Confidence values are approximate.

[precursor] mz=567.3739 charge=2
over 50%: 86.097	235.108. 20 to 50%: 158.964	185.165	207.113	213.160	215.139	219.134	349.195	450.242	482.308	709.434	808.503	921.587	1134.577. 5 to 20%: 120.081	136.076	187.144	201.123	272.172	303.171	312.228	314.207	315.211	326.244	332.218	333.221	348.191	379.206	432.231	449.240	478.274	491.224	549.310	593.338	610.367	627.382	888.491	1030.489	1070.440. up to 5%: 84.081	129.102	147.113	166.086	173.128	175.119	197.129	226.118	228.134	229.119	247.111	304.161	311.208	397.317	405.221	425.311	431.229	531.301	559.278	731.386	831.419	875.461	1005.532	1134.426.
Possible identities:
- LVIVVQPIPR: very strong, 99%
PTMs: none; Bond coverage: 7 of 9; Taxon: Candidatus Nitrosocaldus; Measured neutral mass: 1132.733 Da; Order taken from the database: L1-V2, P7-I8
Marked peaks: 86.097 = imm. L/I, 175.119 = y1, 185.165 = a2, 213.160 = b2, 272.172 = y2, 312.228 = int. VIV, 326.244 = b3, 397.317 = a4, 425.311 = b4, 482.308 = y4, 593.338 = y5-NH3, 610.367 = y5, 709.434 = y6, 808.503 = y7, 921.587 = y8

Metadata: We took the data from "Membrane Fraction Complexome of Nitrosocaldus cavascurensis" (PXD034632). The material is from Candidatus Nitrosocaldus cavascurensis. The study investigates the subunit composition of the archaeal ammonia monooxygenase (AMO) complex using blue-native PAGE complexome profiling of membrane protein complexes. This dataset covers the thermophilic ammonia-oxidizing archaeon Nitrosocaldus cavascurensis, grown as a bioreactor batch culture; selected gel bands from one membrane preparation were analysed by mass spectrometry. Conditions of this sample: material: cell membrane fraction; medium: freshwater medium with 1 mM ammonium chloride and 1 mM pyruvate; setting: bioreactor batch culture at 68 °C, pH 7.0; extract: n-dodecyl-beta-D-maltoside solubilized membrane proteins, blue-native PAGE gel bands. Proteins were digested with trypsin. The spectra were recorded on Q Exactive HF. Fragment peaks have been charge-reduced to 1+ wherever their charge could be determined.